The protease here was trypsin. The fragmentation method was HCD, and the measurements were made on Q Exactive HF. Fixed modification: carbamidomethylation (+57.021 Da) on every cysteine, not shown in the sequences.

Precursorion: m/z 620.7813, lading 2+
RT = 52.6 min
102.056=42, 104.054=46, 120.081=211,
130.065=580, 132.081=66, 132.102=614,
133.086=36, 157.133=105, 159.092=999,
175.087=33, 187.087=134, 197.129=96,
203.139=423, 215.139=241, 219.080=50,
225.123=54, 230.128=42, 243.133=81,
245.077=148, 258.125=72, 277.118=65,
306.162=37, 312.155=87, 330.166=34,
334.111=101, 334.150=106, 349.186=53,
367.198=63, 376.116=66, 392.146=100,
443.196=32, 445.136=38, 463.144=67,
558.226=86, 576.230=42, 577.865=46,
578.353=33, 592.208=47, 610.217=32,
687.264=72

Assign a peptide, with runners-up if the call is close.
ELSMDEFWAL
Certainty: 0.99

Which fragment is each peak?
[(132.102, "y1"), (203.139, "y2"), (243.133, "b2"), (330.166, "b3"), (576.230, "b5"), (225.123, "b2-H2O"), (312.155, "b3-H2O"), (443.196, "b4-H2O"), (558.226, "b5-H2O"), (687.264, "b6-H2O"), (102.056, "a1"), (215.139, "a2"), (219.080, "internal SM"), (230.128, "internal WA-CO"), (245.077, "internal DE"), (258.125, "internal WA"), (277.118, "internal EF"), (376.116, "internal MDE"), (392.146, "internal DEF"), (104.054, "imm. M"), (120.081, "imm. F"), (159.092, "imm. W")]

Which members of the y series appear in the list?
y1 and y2.